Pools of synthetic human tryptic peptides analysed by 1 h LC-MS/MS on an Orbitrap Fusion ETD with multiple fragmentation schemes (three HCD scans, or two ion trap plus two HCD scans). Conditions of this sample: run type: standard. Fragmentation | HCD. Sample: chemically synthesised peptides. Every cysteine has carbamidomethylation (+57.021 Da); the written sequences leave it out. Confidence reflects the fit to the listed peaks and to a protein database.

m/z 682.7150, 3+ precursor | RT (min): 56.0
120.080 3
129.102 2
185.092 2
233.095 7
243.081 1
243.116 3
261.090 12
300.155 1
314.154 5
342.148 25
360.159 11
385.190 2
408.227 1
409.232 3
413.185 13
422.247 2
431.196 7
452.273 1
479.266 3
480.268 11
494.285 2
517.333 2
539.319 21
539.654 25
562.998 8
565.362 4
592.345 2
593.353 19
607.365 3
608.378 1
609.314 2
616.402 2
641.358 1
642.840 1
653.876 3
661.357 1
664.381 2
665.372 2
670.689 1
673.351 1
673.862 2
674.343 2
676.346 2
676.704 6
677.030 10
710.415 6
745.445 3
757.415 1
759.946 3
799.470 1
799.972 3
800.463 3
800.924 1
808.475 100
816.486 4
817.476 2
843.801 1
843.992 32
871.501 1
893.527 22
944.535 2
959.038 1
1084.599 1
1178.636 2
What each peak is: y5 = 517.333, y6 +V = 616.402, y7 +E = 745.445, y8 +A = 816.486, y9 +Q = 944.535, y11 +SF = 1178.636, y12^2 +K = 653.876, y13^2 +L = 710.415, y14^2 +V = 759.946, y15^2 +P = 808.475, y16^2 +A = 843.992, y16^3 = 562.998, y17^2 +V = 893.527, y18^2 +M = 959.038, b2 +EM = 261.090, b3 +V = 360.159, b4 +A = 431.196, y1-H2O = 129.102, b2-H2O = 243.081, b3-H2O = 342.148, b4-H2O = 413.185, b6-H2O = 609.314, b12-NH3^2 = 642.840, a2 = 233.095, p-H2O^3 = 676.704, internal-AEV = 300.155, imm(F) = 120.080
Peptide call: EMVAPVLKSFQAEVVALSK
Conf.: high, 99%
Not ruled out: none found
Modifications: none
Formula: C93H156N22O27S
Monoisotopic mass: 2045.1231 Da
Matched intensity: 65%
Bonds covered: 13 of 18
Neutral mass: 2045.123 Da
Residues the ladder does not order: S9-F10, V15-K19